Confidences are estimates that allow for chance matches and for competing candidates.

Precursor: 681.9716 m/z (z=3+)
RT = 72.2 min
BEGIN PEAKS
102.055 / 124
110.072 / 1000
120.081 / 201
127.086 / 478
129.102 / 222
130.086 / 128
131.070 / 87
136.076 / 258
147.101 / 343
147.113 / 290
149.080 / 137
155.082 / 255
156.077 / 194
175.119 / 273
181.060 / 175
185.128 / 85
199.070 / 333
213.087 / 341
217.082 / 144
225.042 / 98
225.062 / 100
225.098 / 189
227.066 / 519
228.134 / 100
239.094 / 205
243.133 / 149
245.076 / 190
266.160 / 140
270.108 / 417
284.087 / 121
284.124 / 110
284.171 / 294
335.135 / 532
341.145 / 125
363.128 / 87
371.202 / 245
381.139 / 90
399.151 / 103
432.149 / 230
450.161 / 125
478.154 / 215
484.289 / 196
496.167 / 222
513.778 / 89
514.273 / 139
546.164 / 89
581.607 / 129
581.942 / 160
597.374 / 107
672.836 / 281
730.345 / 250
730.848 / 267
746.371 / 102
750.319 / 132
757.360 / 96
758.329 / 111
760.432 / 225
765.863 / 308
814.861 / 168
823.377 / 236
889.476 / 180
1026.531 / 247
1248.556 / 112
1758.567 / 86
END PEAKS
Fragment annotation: 110.072 immonium H, 227.066 b2-H2O, 127.086 int. GP-CO, 270.108 int. DGP, 213.087 int. PD, 765.863 y13^2, 284.171 y2, 147.113 y1, 672.836 y11^2, 730.848 y12^2 13C, 136.076 immonium Y, 155.082 int. GP, 730.345 y12^2, 1026.531 y8, 371.202 y3, 823.377 y14^2, 760.432 y6, 129.102 y1-H2O, 496.167 b5-H2O, 120.081 immonium F, 484.289 y4, 245.076 b2, 225.098 int. SH, 889.476 y7, 814.861 y14-NH3^2, 581.942 y15^3 13C, 217.082 a2, 266.160 y2-H2O, 581.607 y15^3, 130.086 y1-NH3, 341.145 int. GPDA, 102.055 a1, 284.087 b3-H2O, 284.124 int. PDA, 597.374 y5, 399.151 b4, 757.360 y13-NH3^2, 381.139 b4-H2O, 513.778 y8^2
Best candidate: EDGPDADGNFHEYLLSHK
Confidence in the match: 0.99
Formula: C89H126N24O32 | Calculated monoisotopic mass: 2042.8970 Da | Precursor error: -2.0 ppm | Matched intensity: 68% | Bonds covered: 14 of 17 | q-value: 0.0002 | Protein match: MIR domain-containing protein (CHLRE_16g665450v5, A0A2K3CTW4) | Taxon: Chlamydomonas reinhardtii

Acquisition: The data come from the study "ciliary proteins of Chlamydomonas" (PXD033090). The sample under study is from Chlamydomonas reinhardtii. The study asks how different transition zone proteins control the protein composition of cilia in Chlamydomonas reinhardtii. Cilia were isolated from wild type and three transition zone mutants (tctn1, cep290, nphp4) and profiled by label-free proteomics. Conditions of this sample: strain: 21gr (CC-1690, mt+); genotype: wild type; material: cilia. The proteins had been digested by trypsin. Peptides were fragmented with HCD and the spectra were recorded on Q Exactive HF.